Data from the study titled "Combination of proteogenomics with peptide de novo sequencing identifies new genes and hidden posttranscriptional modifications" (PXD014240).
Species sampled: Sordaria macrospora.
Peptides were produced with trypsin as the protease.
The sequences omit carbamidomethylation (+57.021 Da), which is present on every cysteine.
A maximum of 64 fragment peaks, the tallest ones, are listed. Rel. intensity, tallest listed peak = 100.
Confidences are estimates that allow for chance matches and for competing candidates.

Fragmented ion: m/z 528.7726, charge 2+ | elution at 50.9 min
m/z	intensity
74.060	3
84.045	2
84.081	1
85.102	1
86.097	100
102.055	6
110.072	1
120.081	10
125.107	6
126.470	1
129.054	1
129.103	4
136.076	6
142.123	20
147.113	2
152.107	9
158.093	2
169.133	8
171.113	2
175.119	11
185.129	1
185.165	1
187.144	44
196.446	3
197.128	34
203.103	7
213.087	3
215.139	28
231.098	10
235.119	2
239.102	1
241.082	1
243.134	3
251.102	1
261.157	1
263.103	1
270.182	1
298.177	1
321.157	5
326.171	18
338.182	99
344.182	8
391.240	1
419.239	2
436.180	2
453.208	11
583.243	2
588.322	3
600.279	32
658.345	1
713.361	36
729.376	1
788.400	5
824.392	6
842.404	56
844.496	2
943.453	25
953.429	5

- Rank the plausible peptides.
  - LTELFDYR: confident, 99%

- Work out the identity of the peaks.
    74.060 imm T
  84.045 imm E-H2O
  86.097 imm L/I
  102.055 imm E
  120.081 imm F
  136.076 imm Y
  158.093 y1-NH3
  175.119 y1
  187.144 a2
  197.128 b2-H2O
  203.103 internal-TE-CO
  213.087 internal-TE-H2O
  215.139 b2
  231.098 internal-TE
  243.134 internal-EL
  261.157 internal-LF
  263.103 internal-FD
  321.157 y2-NH3
  326.171 b3-H2O
  338.182 y2
  344.182 b3
  436.180 y3-NH3
  453.208 y3
  600.279 y4
  713.361 y5
  824.392 y6-H2O
  842.404 y6
  943.453 y7

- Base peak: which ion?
  m/z 86.097 is due to imm L/I, that is, the immonium ion of leucine or isoleucine.